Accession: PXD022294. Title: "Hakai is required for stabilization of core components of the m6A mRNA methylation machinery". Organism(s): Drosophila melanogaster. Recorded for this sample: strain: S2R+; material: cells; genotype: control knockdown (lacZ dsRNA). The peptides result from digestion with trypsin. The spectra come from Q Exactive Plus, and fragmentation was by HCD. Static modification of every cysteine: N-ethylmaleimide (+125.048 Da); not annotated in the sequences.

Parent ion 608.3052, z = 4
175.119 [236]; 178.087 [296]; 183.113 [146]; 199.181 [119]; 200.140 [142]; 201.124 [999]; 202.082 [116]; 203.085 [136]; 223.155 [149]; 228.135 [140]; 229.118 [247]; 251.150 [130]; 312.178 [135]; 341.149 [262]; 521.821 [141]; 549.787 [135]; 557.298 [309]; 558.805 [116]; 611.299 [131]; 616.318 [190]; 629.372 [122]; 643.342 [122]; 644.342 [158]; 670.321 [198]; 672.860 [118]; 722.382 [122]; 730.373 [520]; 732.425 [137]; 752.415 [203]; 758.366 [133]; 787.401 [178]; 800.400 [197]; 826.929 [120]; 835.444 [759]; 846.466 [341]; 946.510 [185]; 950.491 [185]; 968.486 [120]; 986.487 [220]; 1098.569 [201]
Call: DLSNTTEPLDIDNHLAQQIHR - 99%
Elemental formula: C102H164N32O37; Share of listed intensity explained: 53%; Bonds covered: 10 of 20; Organism: Drosophila melanogaster; Residues the ladder does not order: D1-L2, S3-T5, T6-E7, P8-L9, N13-L15, A16-I19
Fragment assignments:
175.119	y1+ +R
312.178	y2+ +H
752.415	y6+
558.805	y9++ +NHL
616.318	y10++ +D
672.860	y11++ +I
730.373	y12++ +D
835.444	y14++ +PL
557.298	y14+++
950.491	y16++ +TE
229.118	b2+ +DL
826.929	y14-NH3++
201.124	a2+
202.082	SN internal
223.155	HL-CO internal
251.150	HL internal